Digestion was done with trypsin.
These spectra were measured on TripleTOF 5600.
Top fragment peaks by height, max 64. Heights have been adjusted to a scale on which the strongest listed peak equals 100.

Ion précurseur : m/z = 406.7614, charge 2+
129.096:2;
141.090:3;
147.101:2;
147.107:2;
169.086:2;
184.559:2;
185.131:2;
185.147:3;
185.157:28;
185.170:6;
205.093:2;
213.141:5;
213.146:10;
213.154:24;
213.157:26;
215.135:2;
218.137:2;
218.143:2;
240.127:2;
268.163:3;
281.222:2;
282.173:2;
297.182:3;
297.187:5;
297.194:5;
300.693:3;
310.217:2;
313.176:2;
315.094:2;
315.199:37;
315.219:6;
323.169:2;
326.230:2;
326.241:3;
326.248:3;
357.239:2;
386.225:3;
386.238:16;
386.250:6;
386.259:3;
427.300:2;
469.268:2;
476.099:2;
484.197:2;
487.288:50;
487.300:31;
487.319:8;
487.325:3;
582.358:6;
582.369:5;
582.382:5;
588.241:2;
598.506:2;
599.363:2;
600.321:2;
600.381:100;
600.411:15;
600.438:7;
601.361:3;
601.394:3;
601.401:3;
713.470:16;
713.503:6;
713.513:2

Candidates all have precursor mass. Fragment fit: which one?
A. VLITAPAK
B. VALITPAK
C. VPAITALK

(A)
Matched ions (b and y): 8 for A, 1 for B and 1 for C.

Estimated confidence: 0.90
Identified fragments: y3+ +PAK 315.20 | y4+ +A 386.24 | y5+ +T 487.29 | y6+ +I 600.38 | y6++ 300.69 | b2+ +VL 213.16 | b3+ +I 326.24 | b4+ +T 427.30 | y3-H2O+ 297.19 | y5-H2O+ 469.27 | y6-H2O+ 582.36